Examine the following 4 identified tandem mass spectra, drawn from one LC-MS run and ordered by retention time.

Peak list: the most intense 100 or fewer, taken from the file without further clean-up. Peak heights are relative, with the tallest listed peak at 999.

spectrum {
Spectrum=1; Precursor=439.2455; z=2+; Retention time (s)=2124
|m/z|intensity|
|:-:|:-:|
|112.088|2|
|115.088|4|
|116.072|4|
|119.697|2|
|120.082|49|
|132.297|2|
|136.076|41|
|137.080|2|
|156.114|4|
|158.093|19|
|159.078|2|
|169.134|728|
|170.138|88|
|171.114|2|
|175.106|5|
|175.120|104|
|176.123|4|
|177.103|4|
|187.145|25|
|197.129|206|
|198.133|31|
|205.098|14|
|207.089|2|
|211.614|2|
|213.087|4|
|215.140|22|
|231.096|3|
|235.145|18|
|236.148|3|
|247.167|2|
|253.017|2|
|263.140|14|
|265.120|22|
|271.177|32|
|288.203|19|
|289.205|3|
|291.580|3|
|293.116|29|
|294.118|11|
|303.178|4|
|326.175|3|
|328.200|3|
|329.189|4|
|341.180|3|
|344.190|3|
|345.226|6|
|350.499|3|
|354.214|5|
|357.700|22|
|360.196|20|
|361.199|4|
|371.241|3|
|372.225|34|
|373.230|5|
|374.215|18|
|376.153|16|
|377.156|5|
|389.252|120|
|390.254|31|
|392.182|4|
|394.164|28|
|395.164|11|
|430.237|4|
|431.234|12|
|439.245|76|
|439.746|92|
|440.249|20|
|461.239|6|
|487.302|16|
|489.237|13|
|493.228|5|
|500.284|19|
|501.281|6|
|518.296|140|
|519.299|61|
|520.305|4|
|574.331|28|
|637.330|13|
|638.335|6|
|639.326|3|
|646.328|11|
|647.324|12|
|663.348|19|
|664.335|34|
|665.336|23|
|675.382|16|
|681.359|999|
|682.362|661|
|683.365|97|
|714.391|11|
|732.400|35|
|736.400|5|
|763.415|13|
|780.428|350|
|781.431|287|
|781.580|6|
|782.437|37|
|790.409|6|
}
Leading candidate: PVYETLR
Reliability: 0.99
Close rivals: none
Formula: C40H64N10O12
Monoisotopic mass: 876.4705 Da
Bond coverage: 6 of 6
Peak assignments: 112.088 Imm-R-17, 136.076 Imm-Y, 137.080 Imm-Y+i, 158.093 y1-17, 169.134 a2, 170.138 a2+i, 175.120 y1, 176.123 y1+i, 187.145 internal TL-28, 197.129 b2, 198.133 b2+i, 215.140 internal TL, 235.145 internal VY-28, 236.148 internal VY-28+i, 263.140 internal VY, 265.120 internal YE-28, 271.177 y2-17, 288.203 y2, 289.205 y2+i, 293.116 internal YE, 294.118 internal YE+i, 341.180 y5^2, 360.196 b3, 361.199 b3+i, 371.241 y3-18, 372.225 y3-17, 373.230 y3-17+i, 376.153 internal YET-18, 377.156 internal YET-18+i, 389.252 y3, 390.254 y3+i, 392.182 internal VYE, 394.164 internal YET, 395.164 internal YET+i, 430.237 prec-18^2, 439.245 prec^2, 461.239 a4, 489.237 b4, 493.228 internal VYET, 500.284 y4-18, 518.296 y4, 519.299 y4+i, 520.305 y4+2i, 663.348 y5-18, 664.335 y5-17, 665.336 y5-17+i, 681.359 y5, 682.362 y5+i, 683.365 y5+2i, 780.428 y6, 781.431 y6+i, 782.437 y6+2i
Likely co-fragmented peptide: FGTSLAQR, 2+, precursor 440.24. Ions: 205.098 b2, 303.178 y2, 374.215 y3, 487.302 y4, 574.331 y5, 675.382 y6, 732.400 y7

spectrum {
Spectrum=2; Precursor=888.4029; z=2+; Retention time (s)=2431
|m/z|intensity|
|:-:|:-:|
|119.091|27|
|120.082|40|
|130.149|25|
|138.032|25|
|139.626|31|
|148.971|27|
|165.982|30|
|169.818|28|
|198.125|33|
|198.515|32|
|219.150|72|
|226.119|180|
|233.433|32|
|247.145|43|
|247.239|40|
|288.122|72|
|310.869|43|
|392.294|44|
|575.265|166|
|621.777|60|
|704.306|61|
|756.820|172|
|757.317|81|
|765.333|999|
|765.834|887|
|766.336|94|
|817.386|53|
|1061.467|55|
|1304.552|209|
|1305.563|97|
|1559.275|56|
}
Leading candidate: FVPQENEDLEMRPGD
Reliability: 0.99
Close rivals: none
Formula: C75H114N20O28S
Monoisotopic mass: 1774.7832 Da
Bond coverage: 7 of 14
Peak assignments: 120.082 Imm-F, 198.125 internal PQ-28, 219.150 a2, 226.119 internal PQ, 247.145 b2, 288.122 y3, 575.265 y5, 704.306 y6, 756.820 y13-17^2, 757.317 y13-17^2+i, 765.333 y13^2, 765.834 y13^2+i, 766.336 y13^2+2i, 817.386 y7, 1061.467 y9, 1304.552 y11, 1305.563 y11+i

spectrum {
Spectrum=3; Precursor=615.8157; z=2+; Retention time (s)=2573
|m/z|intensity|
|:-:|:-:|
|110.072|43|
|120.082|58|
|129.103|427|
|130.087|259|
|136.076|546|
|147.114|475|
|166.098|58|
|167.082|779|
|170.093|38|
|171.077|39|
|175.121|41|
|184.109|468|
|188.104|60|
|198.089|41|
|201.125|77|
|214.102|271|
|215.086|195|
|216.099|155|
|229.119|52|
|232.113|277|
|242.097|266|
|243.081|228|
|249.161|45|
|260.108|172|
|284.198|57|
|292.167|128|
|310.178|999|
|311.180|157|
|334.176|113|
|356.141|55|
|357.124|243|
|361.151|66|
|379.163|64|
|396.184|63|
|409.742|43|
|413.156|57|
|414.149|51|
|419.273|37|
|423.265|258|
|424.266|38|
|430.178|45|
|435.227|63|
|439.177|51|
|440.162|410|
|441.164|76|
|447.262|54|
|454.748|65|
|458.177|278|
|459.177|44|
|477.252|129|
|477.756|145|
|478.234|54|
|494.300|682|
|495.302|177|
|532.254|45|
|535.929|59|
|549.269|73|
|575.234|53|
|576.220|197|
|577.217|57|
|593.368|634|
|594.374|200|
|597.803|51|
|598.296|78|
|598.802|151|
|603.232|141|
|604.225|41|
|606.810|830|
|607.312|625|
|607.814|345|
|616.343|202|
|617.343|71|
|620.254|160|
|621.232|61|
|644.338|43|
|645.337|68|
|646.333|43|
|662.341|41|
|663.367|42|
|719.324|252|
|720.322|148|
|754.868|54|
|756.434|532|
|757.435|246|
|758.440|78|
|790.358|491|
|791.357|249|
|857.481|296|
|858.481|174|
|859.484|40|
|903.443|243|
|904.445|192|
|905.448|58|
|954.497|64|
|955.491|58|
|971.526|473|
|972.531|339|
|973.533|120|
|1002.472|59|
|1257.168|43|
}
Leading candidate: QMNTYVALYK
Reliability: 0.99
Close rivals: none
Formula: C56H87N13O16S
Monoisotopic mass: 1229.6114 Da
Bond coverage: 8 of 9
Peak assignments: 129.103 y1-18, 130.087 y1-17, 136.076 Imm-Y, 147.114 y1, 188.104 internal NT-28, 198.089 internal NT-18, 216.099 internal NT, 232.113 a2, 242.097 b2-18, 243.081 b2-17, 260.108 b2, 284.198 internal VAL, 292.167 y2-18, 310.178 y2, 311.180 y2+i, 334.176 internal YVA, 356.141 b3-18, 357.124 b3-17, 361.151 internal NTY-18, 379.163 internal NTY, 423.265 y3, 424.266 y3+i, 435.227 internal TYVA, 447.262 internal YVAL, 458.177 b4-17, 459.177 b4-17+i, 477.756 y8-17^2, 478.234 internal NTYV, 494.300 y4, 495.302 y4+i, 593.368 y5, 594.374 y5+i, 606.810 prec-18^2, 607.312 prec-18^2+i, 607.814 prec-18^2+2i, 620.254 b5-18, 621.232 b5-17, 719.324 b6-18, 720.322 b6-18+i, 756.434 y6, 757.435 y6+i, 758.440 y6+2i, 790.358 b7-18, 791.357 b7-18+i, 857.481 y7, 858.481 y7+i, 859.484 y7+2i, 903.443 b8-18, 904.445 b8-18+i, 905.448 b8-18+2i, 954.497 y8-17, 971.526 y8, 972.531 y8+i, 973.533 y8+2i

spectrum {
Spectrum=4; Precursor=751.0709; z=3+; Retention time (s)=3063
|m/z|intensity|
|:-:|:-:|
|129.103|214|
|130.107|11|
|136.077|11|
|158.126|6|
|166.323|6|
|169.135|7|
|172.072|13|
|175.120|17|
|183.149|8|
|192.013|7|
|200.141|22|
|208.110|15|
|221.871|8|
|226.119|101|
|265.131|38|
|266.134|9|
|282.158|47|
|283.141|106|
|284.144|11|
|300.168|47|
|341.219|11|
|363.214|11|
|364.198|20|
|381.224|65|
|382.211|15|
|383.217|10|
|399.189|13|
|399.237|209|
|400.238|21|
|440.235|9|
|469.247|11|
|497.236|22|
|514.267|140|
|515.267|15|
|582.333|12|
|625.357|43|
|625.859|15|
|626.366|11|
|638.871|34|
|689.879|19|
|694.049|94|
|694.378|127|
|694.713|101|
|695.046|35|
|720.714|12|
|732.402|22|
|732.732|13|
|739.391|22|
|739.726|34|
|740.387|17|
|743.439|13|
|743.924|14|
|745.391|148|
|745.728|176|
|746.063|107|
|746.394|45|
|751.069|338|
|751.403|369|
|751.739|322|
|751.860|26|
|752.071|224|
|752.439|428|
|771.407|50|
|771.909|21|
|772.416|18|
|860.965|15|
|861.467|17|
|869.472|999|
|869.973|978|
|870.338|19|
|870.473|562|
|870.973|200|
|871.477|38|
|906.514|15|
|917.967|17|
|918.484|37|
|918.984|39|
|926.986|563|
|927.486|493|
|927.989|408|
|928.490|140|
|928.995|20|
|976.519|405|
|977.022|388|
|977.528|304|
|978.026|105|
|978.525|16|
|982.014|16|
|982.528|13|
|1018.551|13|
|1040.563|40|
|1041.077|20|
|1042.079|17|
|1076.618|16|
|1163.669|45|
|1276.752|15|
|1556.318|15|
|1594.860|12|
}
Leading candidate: GNKVDPVYETLRFGTSLAQR
Reliability: 0.90
Close rivals: none
Formula: C99H159N29O31
Monoisotopic mass: 2250.1757 Da
Bond coverage: 10 of 19
Peak assignments: 136.077 Imm-Y, 172.072 b2, 175.120 y1, 282.158 b3-18, 283.141 b3-17, 284.144 b3-17+i, 300.168 b3, 381.224 b4-18, 382.211 b4-17, 399.237 b4, 400.238 b4+i, 440.235 y8^2, 497.236 b5-17, 514.267 b5, 515.267 b5+i, 625.357 y11^2, 625.859 y11^2+i, 626.366 y11^2+2i, 689.879 y12^2, 694.049 y18^3, 694.378 y18^3+i, 694.713 y18^3+2i, 695.046 y18^3+3i, 732.402 y7, 745.391 prec-17^3, 745.728 prec-17^3+i, 746.063 prec-17^3+2i, 746.394 prec-17^3+3i, 751.069 prec^3, 751.403 prec^3+i, 751.739 prec^3+2i, 752.071 prec^3+3i, 771.407 y13^2, 771.909 y13^2+i, 772.416 y13^2+2i, 860.965 y15-17^2, 861.467 y15-17^2+i, 869.472 y15^2, 869.973 y15^2+i, 870.473 y15^2+2i, 870.973 y15^2+3i, 926.986 y16^2, 927.486 y16^2+i, 927.989 y16^2+2i, 928.490 y16^2+3i, 976.519 y17^2, 977.022 y17^2+i, 977.528 y17^2+2i, 978.026 y17^2+3i, 1018.551 y9-17, 1040.563 y18^2

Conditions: Taxon: Homo sapiens. The data were collected using HCD fragmentation.